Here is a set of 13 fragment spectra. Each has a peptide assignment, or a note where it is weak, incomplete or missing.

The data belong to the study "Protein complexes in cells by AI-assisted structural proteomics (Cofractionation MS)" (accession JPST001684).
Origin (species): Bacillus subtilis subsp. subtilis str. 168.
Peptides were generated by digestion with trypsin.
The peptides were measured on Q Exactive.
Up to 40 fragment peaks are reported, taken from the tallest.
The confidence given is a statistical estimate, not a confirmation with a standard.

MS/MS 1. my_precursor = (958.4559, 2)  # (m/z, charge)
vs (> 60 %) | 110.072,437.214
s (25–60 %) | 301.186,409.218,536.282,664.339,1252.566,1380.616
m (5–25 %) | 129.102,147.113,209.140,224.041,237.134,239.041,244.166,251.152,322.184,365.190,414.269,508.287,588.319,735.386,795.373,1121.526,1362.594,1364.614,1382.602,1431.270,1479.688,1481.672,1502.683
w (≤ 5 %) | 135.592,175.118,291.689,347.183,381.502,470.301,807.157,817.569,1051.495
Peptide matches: {"DALHVQMADEAFC[+71.0371]IGPK": "90%"}
Protein match: Biotin carboxylase 1 (accC1, P49787); Location: 38-54
Fragment ions:
ion	m/z
imm(H)	110.072
y1-H2O+	129.102
y1+	147.113
internal HV-CO	209.140
internal HV	237.134
y2+	244.166
internal LH	251.152
y3+	301.186
internal ALH	322.184
internal HVQ	365.190
a4+	409.218
y4+	414.269
b4+	437.214
a5+	508.287
b5+	536.282
y5+	588.319
b6+	664.339
y6+	735.386
b7+	795.373
y10+	1121.526
y11+	1252.566
y12-H2O+	1362.594
y12+	1380.616
y13+	1479.688

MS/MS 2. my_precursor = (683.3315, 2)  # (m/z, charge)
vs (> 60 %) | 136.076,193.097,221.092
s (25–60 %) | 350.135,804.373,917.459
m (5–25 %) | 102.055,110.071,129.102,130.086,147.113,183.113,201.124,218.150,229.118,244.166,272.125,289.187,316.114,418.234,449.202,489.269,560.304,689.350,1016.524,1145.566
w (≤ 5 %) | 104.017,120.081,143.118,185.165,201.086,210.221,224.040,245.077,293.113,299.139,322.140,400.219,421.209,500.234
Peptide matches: {"GYEVLDEAAEAAK": "99%"}
Modified residues: none; Backbone bonds with an ion: 11 of 12; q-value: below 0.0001; Protein match: Ornithine carbamoyltransferase (argF, P18186); Location: 189-201
Fragment ions:
ion	m/z
imm(E)	102.055
y1-H2O+	129.102
y1-NH3+	130.086
imm(Y)	136.076
y1+	147.113
a2+	193.097
internal EA	201.086
y2-NH3+	201.124
y2+	218.150
b2+	221.092
internal EV	229.118
internal DE	245.077
internal EAA	272.125
y3+	289.187
internal YE	293.113
internal DEA	316.114
a3+	322.140
b3+	350.135
y4-H2O+	400.219
y4+	418.234
a4+	421.209
b4+	449.202
y5+	489.269
y6+	560.304
y7+	689.350
y8+	804.373
y9+	917.459
y10+	1016.524
y11+	1145.566

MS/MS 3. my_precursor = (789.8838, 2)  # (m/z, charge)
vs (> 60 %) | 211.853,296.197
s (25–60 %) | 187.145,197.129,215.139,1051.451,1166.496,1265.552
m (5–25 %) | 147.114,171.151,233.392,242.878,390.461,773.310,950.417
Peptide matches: {"ITVVDTGGSGESSGANK": "90%"}
Modified residues: none; Backbone bonds with an ion: 6 of 16; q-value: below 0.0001; Protein match: Flotillin-like protein FloT (floT, O32076); Location: 435-451
Fragment ions:
ion	m/z
y1+	147.114
a2+	187.145
b2-H2O+	197.129
b2+	215.139
b3-H2O+	296.197
y11+	950.417
y12+	1051.451
y13+	1166.496
y14+	1265.552

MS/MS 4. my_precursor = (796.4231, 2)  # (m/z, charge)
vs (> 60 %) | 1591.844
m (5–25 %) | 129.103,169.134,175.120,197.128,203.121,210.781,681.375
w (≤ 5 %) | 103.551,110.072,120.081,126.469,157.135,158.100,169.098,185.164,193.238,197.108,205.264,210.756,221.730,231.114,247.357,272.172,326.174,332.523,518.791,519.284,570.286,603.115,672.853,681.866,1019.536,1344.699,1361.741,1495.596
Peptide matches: {"MVPVETVFNRFPR": "90%"}
Modified residues: none; Backbone bonds with an ion: 4 of 12; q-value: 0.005; Protein match: Chemotaxis protein CheA (cheA, P29072); Location: 354-366
Fragment ions:
ion	m/z
imm(F)	120.081
y1+	175.120
a2+	203.121
b2+	231.114
y2+	272.172
internal PVE	326.174
y8++	518.791
y11-NH3++	672.853
y11++	681.375
y11-NH3+	1344.699
y11+	1361.741
precursor+	1591.844

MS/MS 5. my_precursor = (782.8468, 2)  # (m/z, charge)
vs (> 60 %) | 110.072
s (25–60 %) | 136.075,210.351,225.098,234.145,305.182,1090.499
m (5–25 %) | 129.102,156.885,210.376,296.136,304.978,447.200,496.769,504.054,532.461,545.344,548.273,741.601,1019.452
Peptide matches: {"SSYHADEQVNEASK": "90%"}
Modified residues: none; Backbone bonds with an ion: 3 of 13; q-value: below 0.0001; Protein match: Lipoyl synthase (lipA, O32129); Location: 279-292
Fragment ions:
ion	m/z
imm(H)	110.072
y1-H2O+	129.102
imm(Y)	136.075
y2+	234.145
y3+	305.182
y10+	1090.499

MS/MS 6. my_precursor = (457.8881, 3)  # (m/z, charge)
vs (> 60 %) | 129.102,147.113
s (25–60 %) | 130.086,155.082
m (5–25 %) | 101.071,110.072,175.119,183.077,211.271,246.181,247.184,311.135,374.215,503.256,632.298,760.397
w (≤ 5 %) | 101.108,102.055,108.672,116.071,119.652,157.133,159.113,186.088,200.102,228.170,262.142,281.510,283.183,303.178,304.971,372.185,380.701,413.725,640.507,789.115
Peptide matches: {"(-17.03)-QAQDSVKEEAQR": "99%"}
Modified residues: cyclisation to pyroglutamate on the N-terminus; Backbone bonds with an ion: 8 of 11; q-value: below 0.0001; Protein match: Small ribosomal subunit protein uS2 (rpsB, P21464); Location: 75-86
Fragment ions:
ion	m/z
imm(Q)	101.071
imm(K)	101.108
imm(E)	102.055
a2+	155.082
y1+	175.119
b2+	183.077
y2+	303.178
b3+	311.135
y6-NH3++	372.185
y3+	374.215
y6++	380.701
y4+	503.256
y5+	632.298
y6+	760.397

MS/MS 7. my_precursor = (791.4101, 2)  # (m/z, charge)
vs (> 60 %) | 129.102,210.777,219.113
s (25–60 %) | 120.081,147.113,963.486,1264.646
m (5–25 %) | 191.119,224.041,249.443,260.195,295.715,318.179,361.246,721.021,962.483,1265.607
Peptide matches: {"FAVSSKGDQVSDTLK": "90%"}
Modified residues: none; Backbone bonds with an ion: 6 of 14; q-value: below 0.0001; Protein match: NAD kinase 1 (ppnKA, O31612); Location: 3-17
Fragment ions:
ion	m/z
imm(F)	120.081
y1-H2O+	129.102
y1+	147.113
a2+	191.119
b2+	219.113
y2+	260.195
b3+	318.179
y3+	361.246
y9+	962.483
y12+	1264.646

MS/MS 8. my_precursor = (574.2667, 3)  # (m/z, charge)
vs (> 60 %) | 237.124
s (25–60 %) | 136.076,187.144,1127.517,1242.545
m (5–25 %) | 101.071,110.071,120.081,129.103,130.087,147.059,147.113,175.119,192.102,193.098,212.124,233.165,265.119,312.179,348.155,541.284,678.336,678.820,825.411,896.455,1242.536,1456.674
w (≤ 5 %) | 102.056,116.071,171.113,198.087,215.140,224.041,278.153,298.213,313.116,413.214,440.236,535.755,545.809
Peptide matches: {"TYTIDGC[+71.0371]AFHTQHR": "90%"}
Protein match: Uncharacterized protein YqjL (yqjL, P54549); Location: 9-22
Fragment ions:
ion	m/z
imm(Q)	101.071
imm(H)	110.071
imm(F)	120.081
imm(Y)	136.076
y1+	175.119
internal TI-CO	187.144
internal TI	215.140
a2+	237.124
b2+	265.119
y2+	312.179
b3-H2O+	348.155
y6++	413.214
y3+	440.236
y8++	535.755
y4+	541.284
y5+	678.336
y6+	825.411
y7+	896.455
y9+	1127.517
y10+	1242.545
y12+	1456.674

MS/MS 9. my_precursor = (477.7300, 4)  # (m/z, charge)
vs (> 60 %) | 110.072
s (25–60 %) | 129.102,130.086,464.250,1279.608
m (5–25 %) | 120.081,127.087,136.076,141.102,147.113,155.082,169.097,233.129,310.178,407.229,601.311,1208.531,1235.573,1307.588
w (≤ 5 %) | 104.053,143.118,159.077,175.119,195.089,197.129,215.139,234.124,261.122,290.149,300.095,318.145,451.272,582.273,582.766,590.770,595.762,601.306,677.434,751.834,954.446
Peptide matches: {"TTNIKMGKEYYGTMDR": "55%"}
Fragment ions:
ion	m/z
imm(M)	104.053
imm(Y)	136.076
y1+	175.119
y2+	290.149

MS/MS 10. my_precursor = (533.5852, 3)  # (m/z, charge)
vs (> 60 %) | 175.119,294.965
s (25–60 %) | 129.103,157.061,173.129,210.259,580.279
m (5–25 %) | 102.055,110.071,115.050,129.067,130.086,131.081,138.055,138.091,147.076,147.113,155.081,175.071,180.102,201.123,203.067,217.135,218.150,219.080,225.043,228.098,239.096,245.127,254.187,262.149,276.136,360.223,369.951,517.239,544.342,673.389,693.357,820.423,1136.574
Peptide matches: {"SDIM[+15.9949]KGEEISC[+71.0371]TAK": "90%"}
Protein match: tRNA-specific 2-thiouridylase MnmA (mnmA, O35020); Location: 294-307
Fragment ions:
ion	m/z
imm(E)	102.055
y1-H2O+	129.103
y1-NH3+	130.086
y1+	147.113
a2+	175.071
y2-NH3+	201.123
b2+	203.067
y2+	218.150
y5+	580.279
y6+	693.357
y10+	1136.574

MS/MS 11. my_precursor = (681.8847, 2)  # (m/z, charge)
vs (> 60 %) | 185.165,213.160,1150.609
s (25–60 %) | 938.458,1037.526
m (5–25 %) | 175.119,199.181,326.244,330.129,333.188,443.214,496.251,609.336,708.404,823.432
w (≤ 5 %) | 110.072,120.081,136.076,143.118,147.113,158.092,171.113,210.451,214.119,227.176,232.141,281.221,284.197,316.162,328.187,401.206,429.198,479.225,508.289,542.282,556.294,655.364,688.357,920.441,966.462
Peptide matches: {"VILVDDVLYTGR": "99%"}
Modified residues: none; Backbone bonds with an ion: 10 of 11; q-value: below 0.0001; Protein match: Bifunctional protein PyrR (pyrR, P39765); Location: 101-112
Fragment ions:
ion	m/z
imm(Y)	136.076
y1-NH3+	158.092
y1+	175.119
a2+	185.165
internal IL-CO	199.181
b2+	213.160
internal IL	227.176
y2+	232.141
y3-NH3+	316.162
b3+	326.244
internal LVD	328.187
internal VDD	330.129
y3+	333.188
internal VDDV	429.198
internal LVDD	443.214
y4-NH3+	479.225
y4+	496.251
y5+	609.336
b6+	655.364
y6+	708.404
y7+	823.432
y8-H2O+	920.441
y8+	938.458
y9+	1037.526
y10+	1150.609

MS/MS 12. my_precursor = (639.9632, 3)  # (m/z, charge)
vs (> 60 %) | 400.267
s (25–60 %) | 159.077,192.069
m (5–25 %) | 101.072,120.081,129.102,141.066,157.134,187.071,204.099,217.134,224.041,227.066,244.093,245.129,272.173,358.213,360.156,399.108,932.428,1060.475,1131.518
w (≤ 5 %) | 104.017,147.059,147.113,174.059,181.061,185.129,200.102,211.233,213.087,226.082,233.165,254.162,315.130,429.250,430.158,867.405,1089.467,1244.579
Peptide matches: {"DAQDPFIAQC[+71.0371]ENDPRK": "90%"}
Protein match: Ribonuclease HII (rnhB, O31744); Location: 18-33
Fragment ions:
ion	m/z
imm(Q)	101.072
imm(F)	120.081
y1-H2O+	129.102
y1+	147.113
internal IA-CO	157.134
a2+	159.077
internal IA	185.129
b2+	187.071
internal AQ	200.102
internal DP	213.087
internal PF-CO	217.134
internal QD	244.093
internal PF	245.129
internal PR	254.162
b3+	315.130
internal PFI	358.213
internal DPF	360.156
y3+	400.267
internal PFIA	429.250
b4+	430.158
y7+	932.428
y9+	1131.518

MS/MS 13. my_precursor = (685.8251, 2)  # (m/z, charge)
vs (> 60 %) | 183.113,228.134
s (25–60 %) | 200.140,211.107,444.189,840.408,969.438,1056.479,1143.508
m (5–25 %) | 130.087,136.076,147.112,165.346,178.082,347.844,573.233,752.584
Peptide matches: {"LNSSETVNSYEK": "90%"}
Modified residues: none; Backbone bonds with an ion: 5 of 11; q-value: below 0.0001; Protein match: DNA-entry nuclease inhibitor (nin, P12669); Location: 63-74
Fragment ions:
ion	m/z
y1-NH3+	130.087
imm(Y)	136.076
y1+	147.112
a2+	200.140
b2-NH3+	211.107
b2+	228.134
y7+	840.408
y8+	969.438
y9+	1056.479
y10+	1143.508